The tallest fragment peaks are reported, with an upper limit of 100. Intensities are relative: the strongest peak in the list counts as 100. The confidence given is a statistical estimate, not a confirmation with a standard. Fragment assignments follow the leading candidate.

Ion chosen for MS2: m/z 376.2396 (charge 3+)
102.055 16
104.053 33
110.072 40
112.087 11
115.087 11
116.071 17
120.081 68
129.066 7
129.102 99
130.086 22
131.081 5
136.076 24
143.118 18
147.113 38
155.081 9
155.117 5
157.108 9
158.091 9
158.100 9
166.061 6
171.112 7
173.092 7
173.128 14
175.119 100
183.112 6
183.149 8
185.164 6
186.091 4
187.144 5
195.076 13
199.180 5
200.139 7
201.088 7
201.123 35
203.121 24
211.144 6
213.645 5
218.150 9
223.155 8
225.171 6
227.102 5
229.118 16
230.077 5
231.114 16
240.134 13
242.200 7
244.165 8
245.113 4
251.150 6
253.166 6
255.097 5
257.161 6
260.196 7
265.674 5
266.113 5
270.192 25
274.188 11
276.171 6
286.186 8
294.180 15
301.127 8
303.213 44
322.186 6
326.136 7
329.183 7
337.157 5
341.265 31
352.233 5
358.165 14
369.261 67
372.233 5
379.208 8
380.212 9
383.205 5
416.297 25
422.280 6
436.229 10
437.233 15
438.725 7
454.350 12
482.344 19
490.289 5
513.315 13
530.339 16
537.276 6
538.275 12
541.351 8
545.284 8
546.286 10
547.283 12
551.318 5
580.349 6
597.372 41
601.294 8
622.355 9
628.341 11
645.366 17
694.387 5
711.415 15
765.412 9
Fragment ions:
175.119: y1
303.213: y2
416.297: y3
530.339: y4
265.674: y4^2
645.366: y5
270.192: b2
369.261: b3
482.344: b4
597.372: b5
711.415: b6
157.108: y1-H2O
158.091: y1-NH3
286.186: y2-NH3
200.139: y3-NH3^2
513.315: y4-NH3
257.161: y4-NH3^2
628.341: y5-NH3
253.166: b2-NH3
352.233: b3-NH3
580.349: b5-NH3
694.387: b6-NH3
242.200: a2
341.265: a3
454.350: a4
112.087: Imm-R-NH3
Likeliest peptide: RLVLDNIKR
Confidence: firm
Mods: none; Molecular formula: C49H91N17O13; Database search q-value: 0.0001; Protein: Small ribosomal subunit protein uS13m (sws2, Q7S2C2); Position in protein: 71-79; Species: Neurospora crassa; Observed mass: 1125.697 Da

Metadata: Species of origin: Neurospora crassa. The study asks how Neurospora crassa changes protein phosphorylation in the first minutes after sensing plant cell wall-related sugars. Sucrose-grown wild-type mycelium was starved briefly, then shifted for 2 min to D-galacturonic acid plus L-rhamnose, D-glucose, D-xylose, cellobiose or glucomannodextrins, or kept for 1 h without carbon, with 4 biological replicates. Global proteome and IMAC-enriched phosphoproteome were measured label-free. Conditions of this sample: strain: FGSC 2489; genotype: wild type; medium: Vogel's salts, pre-grown on 2% sucrose; treatment: glucomannodextrins; dose: 2 mM; time: 2 minute. For digestion, trypsin was used. These spectra were measured on Q Exactive.